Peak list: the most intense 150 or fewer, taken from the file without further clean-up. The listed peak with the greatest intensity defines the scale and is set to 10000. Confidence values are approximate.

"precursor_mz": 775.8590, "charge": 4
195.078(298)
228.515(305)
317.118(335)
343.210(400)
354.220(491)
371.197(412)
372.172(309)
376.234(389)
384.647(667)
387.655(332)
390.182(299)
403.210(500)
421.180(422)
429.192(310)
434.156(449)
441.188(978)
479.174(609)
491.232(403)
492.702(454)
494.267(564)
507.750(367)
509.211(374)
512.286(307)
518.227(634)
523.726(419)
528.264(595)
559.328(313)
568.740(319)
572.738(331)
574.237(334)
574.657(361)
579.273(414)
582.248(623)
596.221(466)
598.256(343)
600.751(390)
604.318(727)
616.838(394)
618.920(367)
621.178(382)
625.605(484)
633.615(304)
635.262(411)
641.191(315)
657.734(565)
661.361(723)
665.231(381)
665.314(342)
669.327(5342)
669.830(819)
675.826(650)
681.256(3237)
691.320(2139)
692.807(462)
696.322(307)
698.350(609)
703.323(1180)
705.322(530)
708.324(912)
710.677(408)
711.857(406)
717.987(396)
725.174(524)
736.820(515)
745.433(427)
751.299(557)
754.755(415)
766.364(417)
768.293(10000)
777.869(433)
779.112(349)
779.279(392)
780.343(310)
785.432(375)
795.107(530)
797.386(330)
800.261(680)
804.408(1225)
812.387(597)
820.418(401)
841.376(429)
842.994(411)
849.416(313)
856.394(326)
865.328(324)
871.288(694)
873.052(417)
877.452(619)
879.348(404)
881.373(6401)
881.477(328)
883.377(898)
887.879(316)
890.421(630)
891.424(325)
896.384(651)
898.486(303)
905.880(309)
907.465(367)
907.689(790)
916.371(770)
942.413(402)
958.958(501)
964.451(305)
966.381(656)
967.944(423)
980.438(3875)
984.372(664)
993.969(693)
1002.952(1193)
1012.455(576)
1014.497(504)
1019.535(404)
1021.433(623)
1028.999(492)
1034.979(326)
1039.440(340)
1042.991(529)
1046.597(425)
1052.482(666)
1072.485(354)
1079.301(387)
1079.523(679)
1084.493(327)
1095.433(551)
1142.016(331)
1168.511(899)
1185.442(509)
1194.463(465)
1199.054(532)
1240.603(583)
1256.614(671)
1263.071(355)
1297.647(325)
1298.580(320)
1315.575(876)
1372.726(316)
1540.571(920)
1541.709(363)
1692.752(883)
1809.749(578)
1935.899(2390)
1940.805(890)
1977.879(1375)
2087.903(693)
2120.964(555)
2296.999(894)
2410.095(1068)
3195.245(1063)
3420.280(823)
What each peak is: 518.227 y4; 681.256 y5; 768.293 y6; 384.647 y6^2; 881.373 y7; 441.188 y7^2; 980.438 y8; 1079.523 y9; 2296.999 y20; 2410.095 y21; 691.320 b6; 804.408 b7; 967.944 b17^2; 2120.964 b19; 1002.952 b18-NH3^2; 1052.482 b19-NH3^2; 429.192 int(DAEL); 479.174 int(YDAE)
Peptide: VLYDAELSQM(+15.99)QTHVSDTSVVLSM(+31.99)DNNR
Probability: 40%
Alternative assignments: another sequence or form [60%]

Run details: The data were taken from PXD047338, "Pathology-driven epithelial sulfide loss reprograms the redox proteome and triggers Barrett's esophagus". Sample origin: Homo sapiens. Biopsies lysed in HEN buffer with NBF-Cl; persulfidated proteins enriched (dimedone-based switch) or total proteome after methanol/chloroform precipitation; trypsin digestion, HLB desalting; nanoLC C18 gradient, timsTOF Pro 2 PASEF DDA; PEAKS Online. Sample conditions: material: esophageal biopsy. Digestion: trypsin. Acquired on timsTOF Pro 2.